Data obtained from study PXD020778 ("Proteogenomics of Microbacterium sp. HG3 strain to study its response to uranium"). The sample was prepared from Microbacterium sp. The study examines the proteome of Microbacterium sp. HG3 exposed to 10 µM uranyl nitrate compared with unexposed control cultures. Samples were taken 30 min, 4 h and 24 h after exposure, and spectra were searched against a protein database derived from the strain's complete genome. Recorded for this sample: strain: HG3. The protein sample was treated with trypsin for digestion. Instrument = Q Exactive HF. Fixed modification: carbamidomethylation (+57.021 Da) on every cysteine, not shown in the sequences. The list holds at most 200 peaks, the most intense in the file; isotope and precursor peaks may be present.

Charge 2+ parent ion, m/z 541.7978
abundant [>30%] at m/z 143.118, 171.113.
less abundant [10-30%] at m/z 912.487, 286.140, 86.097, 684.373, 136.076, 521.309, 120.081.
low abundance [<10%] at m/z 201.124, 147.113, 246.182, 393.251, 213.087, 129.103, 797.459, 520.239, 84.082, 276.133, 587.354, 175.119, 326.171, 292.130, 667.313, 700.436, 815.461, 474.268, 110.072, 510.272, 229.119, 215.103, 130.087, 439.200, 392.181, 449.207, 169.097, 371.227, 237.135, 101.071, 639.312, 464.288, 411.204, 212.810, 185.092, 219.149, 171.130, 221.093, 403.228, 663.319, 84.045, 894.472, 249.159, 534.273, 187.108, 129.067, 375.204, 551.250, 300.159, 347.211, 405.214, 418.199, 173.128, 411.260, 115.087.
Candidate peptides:
#1 AVDLYGAFVK, very strong, 99%
Modifications: none
Calculated mass: 1081.5808 Da
Error: +0.2 ppm
Bonds covered: 8 of 9
Measured neutral mass: 1081.581 Da
Stretches of unproven order: A1-V2
Peak identities:
143.118 a2
171.113 b2
912.487 y8
286.140 b3
86.097 L/I immonium
684.373 y6
136.076 Y immonium
521.309 y5
120.081 F immonium
201.124 internal-DL-CO
147.113 y1
246.182 y2
393.251 y3
129.103 y1-H2O
797.459 y7
84.082 K-NH3 immonium
276.133 internal-GAF
292.130 internal-YGA
229.119 internal-DL
215.103 internal-VD
130.087 y1-NH3
439.200 internal-YGAF
392.181 internal-DLY
449.207 internal-DLYG
101.071 internal-GA-CO
464.288 y4
221.093 internal-YG
894.472 y8-H2O
187.108 internal-VD-CO
129.067 internal-GA
375.204 internal-GAFV
405.214 internal-LYGA
Probably mixed in: GIPDIIAVER, 2+, precursor 541.81. Ions: y1 175.119, y3 403.228, y4 474.268, y5 587.354, y6 700.436, y7 815.461